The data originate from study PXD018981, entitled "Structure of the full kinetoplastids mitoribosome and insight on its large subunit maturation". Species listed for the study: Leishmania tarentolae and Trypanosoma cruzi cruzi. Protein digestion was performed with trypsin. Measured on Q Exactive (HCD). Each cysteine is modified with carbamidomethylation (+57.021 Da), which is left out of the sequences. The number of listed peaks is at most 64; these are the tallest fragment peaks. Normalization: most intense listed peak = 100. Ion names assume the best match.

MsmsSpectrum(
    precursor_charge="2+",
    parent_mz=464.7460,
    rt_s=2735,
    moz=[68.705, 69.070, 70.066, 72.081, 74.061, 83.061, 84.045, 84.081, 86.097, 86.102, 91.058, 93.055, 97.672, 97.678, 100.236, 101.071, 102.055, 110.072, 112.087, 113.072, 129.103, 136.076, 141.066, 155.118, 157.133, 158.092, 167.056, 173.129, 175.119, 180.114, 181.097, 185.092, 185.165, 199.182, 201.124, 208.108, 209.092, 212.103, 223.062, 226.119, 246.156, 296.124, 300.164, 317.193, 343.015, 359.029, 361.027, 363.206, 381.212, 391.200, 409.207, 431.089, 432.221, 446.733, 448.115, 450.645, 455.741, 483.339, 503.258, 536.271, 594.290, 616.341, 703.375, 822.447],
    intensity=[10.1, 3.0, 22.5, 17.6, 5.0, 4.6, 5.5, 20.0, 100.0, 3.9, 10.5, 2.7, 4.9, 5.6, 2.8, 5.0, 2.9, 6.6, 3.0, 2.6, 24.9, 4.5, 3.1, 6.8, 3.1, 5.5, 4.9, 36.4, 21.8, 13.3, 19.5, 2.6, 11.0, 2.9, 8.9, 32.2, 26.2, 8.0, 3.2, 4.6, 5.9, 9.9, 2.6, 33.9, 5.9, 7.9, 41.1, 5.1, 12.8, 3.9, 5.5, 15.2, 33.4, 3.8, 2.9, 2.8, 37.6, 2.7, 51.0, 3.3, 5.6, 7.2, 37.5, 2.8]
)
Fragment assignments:
- 70.066: imm. P
- 84.045: imm. Q-NH3
- 86.097: imm. L/I
- 101.071: a1+
- 112.087: imm. R-NH3
- 158.092: y1-NH3+
- 173.129: int SL-CO
- 175.119: y1+
- 185.092: int PS
- 201.124: int SL
- 208.108: b2-H2O+
- 209.092: b2-NH3+
- 226.119: b2+
- 246.156: y2+
- 296.124: b3-NH3+
- 300.164: y3-NH3+
- 317.193: y3+
- 409.207: b4-NH3+
- 432.221: y4+
- 455.741: precursor-H2O++
- 503.258: y5+
- 594.290: b6-H2O+
- 616.341: y6+
- 703.375: y7+
What it could be:
- QPSLADAAR (99%)
Explained intensity: 61%; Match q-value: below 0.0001; From protein: CCHC-type domain-containing protein (LtaPh_3328900, A0A640KSM6); Position in protein: 666-674; Protein's organism: Leishmania tarentolae; Measured neutral mass: 927.477 Da; Residues whose order the peaks leave open: Q1-P2